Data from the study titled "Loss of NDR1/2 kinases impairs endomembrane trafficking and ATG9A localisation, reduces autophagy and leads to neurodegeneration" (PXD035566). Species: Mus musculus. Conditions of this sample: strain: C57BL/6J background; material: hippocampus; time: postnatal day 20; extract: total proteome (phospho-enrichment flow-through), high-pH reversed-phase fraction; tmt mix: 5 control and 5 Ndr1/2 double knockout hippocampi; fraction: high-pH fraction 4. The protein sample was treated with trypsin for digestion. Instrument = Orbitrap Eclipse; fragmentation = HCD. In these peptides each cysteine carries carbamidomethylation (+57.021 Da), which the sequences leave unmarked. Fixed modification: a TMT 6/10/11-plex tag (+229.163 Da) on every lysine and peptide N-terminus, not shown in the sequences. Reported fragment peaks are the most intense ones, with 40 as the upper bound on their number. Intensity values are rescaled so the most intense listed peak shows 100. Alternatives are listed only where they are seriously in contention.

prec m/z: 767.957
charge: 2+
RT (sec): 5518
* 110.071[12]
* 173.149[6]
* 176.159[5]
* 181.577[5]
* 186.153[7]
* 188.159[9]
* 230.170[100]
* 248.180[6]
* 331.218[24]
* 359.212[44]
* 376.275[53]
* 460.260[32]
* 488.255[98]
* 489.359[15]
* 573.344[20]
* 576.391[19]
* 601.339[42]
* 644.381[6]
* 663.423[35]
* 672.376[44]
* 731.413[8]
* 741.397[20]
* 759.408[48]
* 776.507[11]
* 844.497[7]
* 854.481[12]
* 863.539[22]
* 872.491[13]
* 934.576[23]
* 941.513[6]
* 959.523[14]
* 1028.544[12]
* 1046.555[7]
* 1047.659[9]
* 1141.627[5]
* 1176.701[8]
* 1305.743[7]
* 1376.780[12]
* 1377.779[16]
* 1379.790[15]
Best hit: EEIASISSLK
Estimated probability: 0.99
Competing matches: none
Modifications: only the fixed ones
Formula: C62[13C]8H121N13[15N]2O22
Calculated monoisotopic mass: 1533.9020 Da
Intensity explained: 88%
Source protein: Rab GTPase-binding effector protein 1 (Rabep1, O35551)
Protein positions: 736-745
Observed mass: 1533.899 Da
Peaks accounted for: cleaved tag (230.170), a1 (331.218), b1 (359.212), y1 (376.275), a2 (460.260), b2 (488.255), y2 (489.359), a3 (573.344), y3 (576.391), b3 (601.339), a4 (644.381), y4 (663.423), b4 (672.376), a5 (731.413), b5-H2O (741.397), b5 (759.408), y5 (776.507), a6 (844.497), b6-H2O (854.481), y6 (863.539), b6 (872.491), y7 (934.576), b7-H2O (941.513), b7 (959.523), b8-H2O (1028.544), b8 (1046.555), y8 (1047.659), b9-H2O (1141.627), y9 (1176.701)